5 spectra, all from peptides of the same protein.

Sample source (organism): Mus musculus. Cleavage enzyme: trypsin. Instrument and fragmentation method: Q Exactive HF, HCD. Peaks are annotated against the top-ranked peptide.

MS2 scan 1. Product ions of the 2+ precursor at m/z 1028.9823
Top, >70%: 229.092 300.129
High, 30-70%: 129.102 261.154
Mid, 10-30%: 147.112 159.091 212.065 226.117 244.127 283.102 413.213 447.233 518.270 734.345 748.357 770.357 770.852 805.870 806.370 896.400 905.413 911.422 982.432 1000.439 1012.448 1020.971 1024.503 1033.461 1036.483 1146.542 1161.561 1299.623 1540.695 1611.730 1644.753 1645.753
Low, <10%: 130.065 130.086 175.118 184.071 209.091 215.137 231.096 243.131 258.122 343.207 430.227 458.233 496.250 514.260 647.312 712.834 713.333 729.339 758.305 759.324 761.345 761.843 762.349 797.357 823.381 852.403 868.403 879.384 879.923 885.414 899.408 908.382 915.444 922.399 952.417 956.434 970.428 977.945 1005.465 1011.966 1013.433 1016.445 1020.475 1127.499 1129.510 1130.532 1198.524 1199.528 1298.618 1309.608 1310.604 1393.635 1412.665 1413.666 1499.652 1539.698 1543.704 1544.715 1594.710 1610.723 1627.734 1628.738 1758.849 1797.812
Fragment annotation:
129.102 → y1-H2O+
130.086 → y1-NH3+
147.112 → y1+
159.091 → immonium W
212.065 → b2-NH3+
215.137 → int IT
229.092 → b2+
231.096 → int TE
244.127 → y2-NH3+
258.122 → int AW
261.154 → y2+
283.102 → b3-NH3+
300.129 → b3+
413.213 → b4+
447.233 → y3+
496.250 → b5-H2O+
514.260 → b5+
518.270 → y4+
647.312 → y5+
748.357 → y6+
761.345 → b13-H2O++
761.843 → b13-NH3++
762.349 → b13-NH3++ isotope
770.357 → b13++
770.852 → b13++ isotope
797.357 → b14-NH3++
805.870 → b14++
806.370 → b14++ isotope
868.403 → a8+
896.400 → b8+
911.422 → y7+
1005.465 → a9+
1020.475 → p-NH3++
1020.971 → p-NH3++ isotope
1024.503 → y8+
1033.461 → b9+
1129.510 → b10-NH3+
1146.542 → b10+
1161.561 → y9+
1298.618 → y10+
1299.623 → y10+ isotope
1309.608 → b11+
1310.604 → b11+ isotope
1393.635 → b12-NH3+
1412.665 → y11+
1413.666 → y11+ isotope
1539.698 → b13+
1540.695 → b13+ isotope
1543.704 → y12+
1544.715 → y12+ isotope
1610.723 → b14+
1611.730 → b14+ isotope
1627.734 → y13-NH3+
1628.738 → y13-NH3+ isotope
1644.753 → y13+
1645.753 → y13+ isotope
Best candidate: NNAITMNHHLYTEAWNK
How sure: 99%
Also possible: none close

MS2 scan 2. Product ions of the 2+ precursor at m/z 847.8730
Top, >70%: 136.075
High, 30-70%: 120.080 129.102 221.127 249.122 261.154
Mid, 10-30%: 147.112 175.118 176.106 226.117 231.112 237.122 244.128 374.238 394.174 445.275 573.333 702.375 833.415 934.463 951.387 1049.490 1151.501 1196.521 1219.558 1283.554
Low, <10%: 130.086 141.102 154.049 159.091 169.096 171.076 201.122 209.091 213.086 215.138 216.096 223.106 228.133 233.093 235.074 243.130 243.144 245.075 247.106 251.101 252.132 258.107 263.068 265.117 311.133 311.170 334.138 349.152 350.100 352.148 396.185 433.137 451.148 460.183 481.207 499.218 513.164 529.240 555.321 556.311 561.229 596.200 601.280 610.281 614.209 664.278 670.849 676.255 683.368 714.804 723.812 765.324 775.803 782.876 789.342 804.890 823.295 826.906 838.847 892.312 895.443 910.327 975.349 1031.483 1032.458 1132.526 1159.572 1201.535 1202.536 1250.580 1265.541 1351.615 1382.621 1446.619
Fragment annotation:
120.080 → immonium F
129.102 → y1-H2O+
130.086 → y1-NH3+
136.075 → immonium Y
147.112 → y1+
221.127 → a2+
223.106 → int YS-CO
228.133 → int LN
231.112 → b2-H2O+
233.093 → int TM
235.074 → int SM[+15.9949]
237.122 → int TY-CO
243.144 → y2-H2O+
244.128 → y2-NH3+
247.106 → int TY-H2O
249.122 → b2+
251.101 → int YS
258.107 → int EQ
261.154 → y2+
263.068 → int M[+15.9949]D
265.117 → int TY
334.138 → int TYS-H2O
350.100 → int SM[+15.9949]D
352.148 → int TYS
374.238 → y3+
394.174 → b3-H2O+
445.275 → y4+
451.148 → int SM[+15.9949]DT
460.183 → int MEQA
481.207 → b4-H2O+
499.218 → b4+
513.164 → int YSM[+15.9949]D
556.311 → y5-NH3+
573.333 → y5+
702.375 → y6+
714.804 → y12-H2O++
723.812 → y12++
765.324 → y13-H2O++
833.415 → y7+
934.463 → y8+
975.349 → b8-H2O+
1031.483 → y9-H2O+
1032.458 → y9-NH3+
1049.490 → y9+
1132.526 → y10-CH4SO+
1196.521 → y10+
1219.558 → y11-CH4SO+
1265.541 → y11-H2O+
1283.554 → y11+
1382.621 → y12-CH4SO+
1446.619 → y12+
Best candidate: FTYSM[+15.9949]DTMEQALNK
How sure: 99%
Also possible: none close

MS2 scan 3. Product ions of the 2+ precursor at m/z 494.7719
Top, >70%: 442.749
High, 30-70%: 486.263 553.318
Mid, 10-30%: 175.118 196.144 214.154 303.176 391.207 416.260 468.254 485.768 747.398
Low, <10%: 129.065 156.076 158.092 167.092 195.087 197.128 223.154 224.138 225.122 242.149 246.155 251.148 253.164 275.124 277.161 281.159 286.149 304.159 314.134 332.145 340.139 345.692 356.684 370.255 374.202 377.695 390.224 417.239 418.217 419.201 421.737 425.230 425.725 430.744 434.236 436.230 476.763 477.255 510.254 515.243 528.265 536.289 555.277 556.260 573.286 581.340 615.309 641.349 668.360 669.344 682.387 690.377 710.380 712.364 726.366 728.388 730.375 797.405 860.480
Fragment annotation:
129.065 → int GA
158.092 → y1-NH3+
167.092 → int GH-CO
175.118 → y1+
195.087 → int GH
214.154 → a2+
223.154 → int HI-CO
224.138 → b2-H2O+
225.122 → b2-NH3+
242.149 → b2+
246.155 → y2+
251.148 → int HI
275.124 → int HH
277.161 → y5++
281.159 → b3-H2O+
286.149 → y3-NH3+
303.176 → y3+
332.145 → int GHH
345.692 → y6++
374.202 → y7++
416.260 → y4+
418.217 → b4-H2O+
419.201 → b4-NH3+
430.744 → y8++
436.230 → b4+
485.768 → p-H2O++
486.263 → p-NH3++
536.289 → y5-NH3+
553.318 → y5+
555.277 → b5-H2O+
556.260 → b5-NH3+
573.286 → b5+
668.360 → b6-H2O+
669.344 → b6-NH3+
690.377 → y6+
726.366 → b7-NH3+
730.375 → y7-NH3+
747.398 → y7+
797.405 → b8-NH3+
860.480 → y8+
Best candidate: QLGHHIGAR
How sure: 99%
Also possible: none close

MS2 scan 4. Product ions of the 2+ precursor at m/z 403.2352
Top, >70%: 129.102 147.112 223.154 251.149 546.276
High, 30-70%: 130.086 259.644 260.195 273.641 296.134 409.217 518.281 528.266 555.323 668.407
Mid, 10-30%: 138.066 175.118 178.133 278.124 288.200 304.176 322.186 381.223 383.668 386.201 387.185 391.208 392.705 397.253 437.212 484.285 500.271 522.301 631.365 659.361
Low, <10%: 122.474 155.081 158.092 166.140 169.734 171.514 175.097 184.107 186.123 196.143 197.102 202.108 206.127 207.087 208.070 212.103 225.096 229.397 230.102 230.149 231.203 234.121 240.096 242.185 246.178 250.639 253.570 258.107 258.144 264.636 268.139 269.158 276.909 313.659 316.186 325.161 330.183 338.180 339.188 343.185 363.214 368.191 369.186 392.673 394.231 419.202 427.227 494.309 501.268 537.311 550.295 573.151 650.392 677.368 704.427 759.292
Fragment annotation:
129.102 → y1-H2O+
130.086 → y1-NH3+
147.112 → y1+
197.102 → int SH-CO
207.087 → int SH-H2O
223.154 → a2+
225.096 → int SH
242.185 → y2-H2O+
251.149 → b2+
260.195 → y2+
264.636 → b5-H2O++
269.158 → y5-H2O++
273.641 → b5++
278.124 → int ASH-H2O
296.134 → int ASH
304.176 → b3-H2O+
322.186 → b3+
330.183 → b6++
338.180 → int SHI
381.223 → a4+
391.208 → b4-H2O+
394.231 → p-H2O++
397.253 → y3+
409.217 → b4+
484.285 → y4+
518.281 → a5+
528.266 → b5-H2O+
537.311 → y5-H2O+
546.276 → b5+
555.323 → y5+
631.365 → a6+
650.392 → y6-H2O+
659.361 → b6+
668.407 → y6+
Best candidate: HLASHIK
How sure: 99%
Also possible: none close

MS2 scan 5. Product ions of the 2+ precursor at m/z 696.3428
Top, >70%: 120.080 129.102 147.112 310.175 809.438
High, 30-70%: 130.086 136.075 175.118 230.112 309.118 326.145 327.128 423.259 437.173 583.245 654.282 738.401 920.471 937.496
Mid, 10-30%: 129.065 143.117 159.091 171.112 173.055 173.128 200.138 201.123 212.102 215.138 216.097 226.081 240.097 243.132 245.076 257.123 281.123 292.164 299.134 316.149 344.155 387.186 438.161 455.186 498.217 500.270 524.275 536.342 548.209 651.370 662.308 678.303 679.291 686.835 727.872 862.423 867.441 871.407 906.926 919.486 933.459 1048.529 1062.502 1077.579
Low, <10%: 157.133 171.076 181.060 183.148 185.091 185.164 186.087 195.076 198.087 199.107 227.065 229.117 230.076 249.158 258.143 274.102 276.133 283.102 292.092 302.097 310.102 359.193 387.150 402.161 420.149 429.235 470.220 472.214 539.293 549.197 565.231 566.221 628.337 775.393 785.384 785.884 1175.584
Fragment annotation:
129.102 → y1-H2O+
130.086 → y1-NH3+
136.075 → immonium Y
147.112 → y1+
198.087 → a2+
201.123 → int DI-CO
212.102 → int TQ-H2O
216.097 → int NT
226.081 → b2+
229.117 → int DI
230.112 → int TQ
257.123 → int QQ
274.102 → int ASD
292.164 → y2-H2O+
299.134 → a3+
309.118 → b3-H2O+
310.102 → b3-NH3+
310.175 → y2+
316.149 → int SDI
326.145 → int NTQ-H2O
327.128 → b3+
344.155 → int NTQ
387.186 → int ASDI
402.161 → int QASD
423.259 → y3+
429.235 → int SDIL
437.173 → b4-H2O+
438.161 → b4-NH3+
455.186 → b4+
472.214 → int NTQQ
524.275 → y9-H2O++
536.342 → y4+
565.231 → b5-H2O+
566.221 → b5-NH3+
583.245 → b5+
651.370 → y5+
654.282 → b6+
738.401 → y6+
809.438 → y7+
919.486 → y8-H2O+
920.471 → y8-NH3+
937.496 → y8+
1048.529 → y9-NH3+
Best candidate: [-17.0265]-QNTQQASDILYK
How sure: 99%
Also possible: none close

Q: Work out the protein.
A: Nebulin (Neb, A0A571BF58).